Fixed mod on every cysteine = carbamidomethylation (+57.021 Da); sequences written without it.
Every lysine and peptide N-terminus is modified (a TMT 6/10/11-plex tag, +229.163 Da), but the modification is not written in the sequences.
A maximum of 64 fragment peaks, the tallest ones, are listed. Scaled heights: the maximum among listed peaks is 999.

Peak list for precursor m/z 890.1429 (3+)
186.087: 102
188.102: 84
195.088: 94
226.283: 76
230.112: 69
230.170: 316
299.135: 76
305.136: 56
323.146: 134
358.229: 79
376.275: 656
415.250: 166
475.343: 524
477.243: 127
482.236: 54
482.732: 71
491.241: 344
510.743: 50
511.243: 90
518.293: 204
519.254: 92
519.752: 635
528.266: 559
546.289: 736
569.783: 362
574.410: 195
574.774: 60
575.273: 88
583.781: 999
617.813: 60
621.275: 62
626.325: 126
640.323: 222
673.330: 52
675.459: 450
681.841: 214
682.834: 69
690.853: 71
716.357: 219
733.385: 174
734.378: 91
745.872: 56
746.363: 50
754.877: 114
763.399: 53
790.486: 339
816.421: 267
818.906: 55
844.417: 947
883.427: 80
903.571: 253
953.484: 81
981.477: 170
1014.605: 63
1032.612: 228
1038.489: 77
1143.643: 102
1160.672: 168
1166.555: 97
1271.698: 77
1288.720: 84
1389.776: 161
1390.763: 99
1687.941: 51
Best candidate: GAGM[+15.9949]PGQHGQITQQELDTVVK
Reliability: leaning, 65%
Close rivals: GAGMP[+15.9949]GQHGQITQQELDTVVK - doubtful, 30%
The fragments leave the site open.
Protein: Protein ERGIC-53 (LMAN1, P49257) | Position in protein: 374-394 | Taxon: Homo sapiens
Fragment assignments under the best match: 186.09 = int. GQ, 195.09 = int. HG, 230.11 = int. TQ, 230.17 = tag ion, 323.15 = int. GQH, 358.23 = b2, 376.28 = y1, 415.25 = b3, 475.34 = y2, 482.24 = b8-H2O^2, 482.73 = b8-NH3^2, 491.24 = b8^2, 510.74 = b9-H2O^2, 511.24 = b9-NH3^2, 519.75 = b9^2, 574.41 = y3, 574.77 = b10-H2O^2, 575.27 = b10-NH3^2, 583.78 = b10^2, 640.32 = b11^2, 675.46 = y4, 681.84 = b12-H2O^2, 690.85 = b12^2, 716.36 = b6, 745.87 = b13-H2O^2, 746.36 = b13-NH3^2, 754.88 = b13^2, 790.49 = y5, 816.42 = a7, 818.91 = b14^2, 844.42 = b7, 883.43 = b15^2, 903.57 = y6, 953.48 = a8, 981.48 = b8, 1014.61 = y7-H2O, 1032.61 = y7, 1038.49 = b9, 1143.64 = y8-NH3, 1160.67 = y8, 1166.56 = b10, 1271.70 = y9-NH3, 1288.72 = y9, 1389.78 = y10, 1687.94 = y13

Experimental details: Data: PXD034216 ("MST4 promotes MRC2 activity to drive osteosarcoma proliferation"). The specimen is from Homo sapiens. enzyme=trypsin. Data were collected with HCD fragmentation on Orbitrap Fusion.